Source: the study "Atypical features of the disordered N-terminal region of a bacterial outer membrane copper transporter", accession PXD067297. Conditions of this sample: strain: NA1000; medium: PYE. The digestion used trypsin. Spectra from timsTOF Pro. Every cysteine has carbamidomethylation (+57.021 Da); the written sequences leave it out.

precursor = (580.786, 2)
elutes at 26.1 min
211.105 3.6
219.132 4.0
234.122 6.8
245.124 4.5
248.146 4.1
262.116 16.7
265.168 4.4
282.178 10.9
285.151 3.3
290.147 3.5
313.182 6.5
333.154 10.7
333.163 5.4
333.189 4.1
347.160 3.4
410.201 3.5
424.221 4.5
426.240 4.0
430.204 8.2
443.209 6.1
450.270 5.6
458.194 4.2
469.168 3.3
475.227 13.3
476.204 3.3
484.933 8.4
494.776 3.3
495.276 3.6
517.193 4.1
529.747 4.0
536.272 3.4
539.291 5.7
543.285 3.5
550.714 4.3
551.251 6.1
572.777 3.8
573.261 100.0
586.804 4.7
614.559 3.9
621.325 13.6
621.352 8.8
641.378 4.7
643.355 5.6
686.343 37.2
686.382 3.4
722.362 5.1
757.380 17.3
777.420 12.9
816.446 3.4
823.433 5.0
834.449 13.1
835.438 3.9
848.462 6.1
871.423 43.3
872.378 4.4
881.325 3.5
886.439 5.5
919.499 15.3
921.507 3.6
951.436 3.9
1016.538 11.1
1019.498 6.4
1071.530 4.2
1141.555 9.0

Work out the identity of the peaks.
573.261 y5+, 871.423 b9+, 686.343 y6+, 757.380 y7+, 262.116 FN internal, 475.227 b5+, 282.178 ALP internal, 333.154 AFN internal, 234.122 FN-CO internal, 458.194 y4-H2O+, 1071.530 y10-H2O+, 290.147 b3+, 347.160 y3+, 476.204 y4+

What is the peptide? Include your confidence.
AAFNALPEGDR (high)

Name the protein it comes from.
Proline--tRNA ligase (proS, B8GWT1), residues 265 to 275.

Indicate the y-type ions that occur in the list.
y3, y4, y5, y6 and y7.

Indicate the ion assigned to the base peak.
The peak at m/z 573.261 is the ion y5+, which here means the last 5 residues (PEGDR), charge 1+.